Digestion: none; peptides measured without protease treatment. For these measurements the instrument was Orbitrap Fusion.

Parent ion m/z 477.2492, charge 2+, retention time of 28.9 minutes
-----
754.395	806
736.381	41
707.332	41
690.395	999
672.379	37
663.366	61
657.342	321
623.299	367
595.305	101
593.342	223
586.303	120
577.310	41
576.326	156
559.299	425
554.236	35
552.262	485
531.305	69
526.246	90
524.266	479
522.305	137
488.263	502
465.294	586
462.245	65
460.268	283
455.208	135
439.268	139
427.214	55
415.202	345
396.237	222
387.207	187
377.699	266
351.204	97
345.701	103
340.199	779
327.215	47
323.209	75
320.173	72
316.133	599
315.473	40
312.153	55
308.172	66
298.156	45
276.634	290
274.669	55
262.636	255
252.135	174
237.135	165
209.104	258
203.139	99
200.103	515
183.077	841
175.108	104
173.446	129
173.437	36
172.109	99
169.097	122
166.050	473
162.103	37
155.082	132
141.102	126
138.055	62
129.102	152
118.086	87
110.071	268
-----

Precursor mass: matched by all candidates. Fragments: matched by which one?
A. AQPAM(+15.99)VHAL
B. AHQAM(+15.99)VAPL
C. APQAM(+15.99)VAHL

Option A: AQPAM(+15.99)VHAL.

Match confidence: secure
Marked peaks: 110.071 = H immonium, 172.109 = a2+, 183.077 = b2-NH3+, 200.103 = b2+, 203.139 = y2+, 308.172 = int(VHA), 316.133 = int(PAM(+15.99)), 340.199 = y3+, 345.701 = y7-CH4SO++, 377.699 = y7++, 415.202 = int(PAM(+15.99)V), 439.268 = y4+, 455.208 = int(AM(+15.99)VH), 522.305 = y5-CH4SO+, 552.262 = int(PAM(+15.99)VH), 586.303 = y5+, 593.342 = y6-CH4SO+, 623.299 = int(PAM(+15.99)VHA), 657.342 = y6+, 690.395 = y7-CH4SO+, 754.395 = y7+